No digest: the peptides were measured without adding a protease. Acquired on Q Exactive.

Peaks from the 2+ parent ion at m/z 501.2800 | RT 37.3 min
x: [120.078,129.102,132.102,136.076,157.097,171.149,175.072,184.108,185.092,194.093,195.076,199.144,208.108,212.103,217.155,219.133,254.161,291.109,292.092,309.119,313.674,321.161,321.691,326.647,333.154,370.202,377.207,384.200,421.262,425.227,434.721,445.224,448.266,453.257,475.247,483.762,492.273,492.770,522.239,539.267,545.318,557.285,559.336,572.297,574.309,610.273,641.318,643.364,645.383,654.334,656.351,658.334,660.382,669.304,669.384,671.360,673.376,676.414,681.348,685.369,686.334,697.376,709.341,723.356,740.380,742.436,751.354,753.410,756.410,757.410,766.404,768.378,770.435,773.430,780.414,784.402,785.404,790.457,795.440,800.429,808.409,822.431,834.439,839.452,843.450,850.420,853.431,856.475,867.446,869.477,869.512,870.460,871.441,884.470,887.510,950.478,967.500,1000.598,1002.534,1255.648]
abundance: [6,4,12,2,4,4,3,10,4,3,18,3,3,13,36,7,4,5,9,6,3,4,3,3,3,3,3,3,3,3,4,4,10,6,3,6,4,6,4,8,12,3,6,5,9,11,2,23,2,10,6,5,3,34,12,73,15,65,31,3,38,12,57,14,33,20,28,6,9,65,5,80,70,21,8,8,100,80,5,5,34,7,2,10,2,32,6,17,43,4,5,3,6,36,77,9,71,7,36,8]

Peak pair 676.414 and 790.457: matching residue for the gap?
Gap 114.043: asparagine (N), residue mass 114.043.

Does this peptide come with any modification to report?
No, none to report.

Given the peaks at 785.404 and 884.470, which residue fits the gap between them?
That is a gap of 99.066, so it matches valine (V) (residue mass 99.068).

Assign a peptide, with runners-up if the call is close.
NPNGRFVVV
Probability correct: 99%
Lower-ranked matches: -

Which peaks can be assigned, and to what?
m/z 785.40: b7+
m/z 768.38: b7-NH3+
m/z 790.46: y7+
m/z 887.51: y8+
m/z 671.36: internal PNGRFV
m/z 676.41: y6+
m/z 757.41: a7+
m/z 867.45: b8-NH3+
m/z 686.33: b6+
m/z 884.47: b8+
m/z 217.16: y2+
m/z 669.30: b6-NH3+
m/z 773.43: y7-NH3+
m/z 195.08: b2-NH3+
m/z 856.48: a8+
m/z 212.10: b2+
m/z 184.11: a2+
m/z 539.27: b5+
m/z 492.77: precursor-NH3++
m/z 309.12: b3-NH3+
m/z 572.30: internal PNGRF
m/z 522.24: b5-NH3+
m/z 492.27: precursor-H2O++
m/z 199.14: y2-H2O+
m/z 384.20: b7-H2O++
m/z 425.23: internal PNGR
m/z 194.09: b2-H2O+

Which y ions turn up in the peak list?
y2, y6, y7 and y8.

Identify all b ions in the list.
b2, b5, b6, b7 and b8.

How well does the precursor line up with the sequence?
We calculate m/z 501.2800, so the error is 0.0 ppm.